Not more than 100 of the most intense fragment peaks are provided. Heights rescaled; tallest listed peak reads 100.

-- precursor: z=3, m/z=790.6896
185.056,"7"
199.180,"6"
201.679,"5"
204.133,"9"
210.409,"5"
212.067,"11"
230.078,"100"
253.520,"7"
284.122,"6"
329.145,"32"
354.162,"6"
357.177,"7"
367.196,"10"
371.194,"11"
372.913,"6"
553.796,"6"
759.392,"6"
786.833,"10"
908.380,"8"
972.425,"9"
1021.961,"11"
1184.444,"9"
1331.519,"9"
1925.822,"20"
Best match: DNVVQEIIQFMEHC(cam)EMYGK
Estimated confidence: 0.90
Lower-ranked matches: none in contention
Calculated mass: 2369.0490 Da; Error: -0.9 ppm; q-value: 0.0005; Protein match: Tetratricopeptide repeat protein 30 (NEMVEDRAFT_v1g159517, A7RJI3); Residues: 592-610; Taxon: Nematostella vectensis; Precursor neutral mass: 2369.047 Da; Order taken from the database: D1-N2, V4-I7, I8-Q9, M11-M16, G18-K19
Ion assignments:
- 204.13: y2
- 367.20: y3
- 1184.44: y9
- 1331.52: y10
- 786.83: y12++
- 230.08: b2
- 329.15: b3
- 1925.82: y15-NH3
- 212.07: b2-H2O
- 357.18: int VQE
- 371.19: int QEI

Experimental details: The origin of the sample is Nematostella vectensis. The peptides result from digestion with trypsin. Instrument for these spectra: Q Exactive. Fragment m/z values are singly charged equivalents where a charge could be assigned, and as recorded otherwise.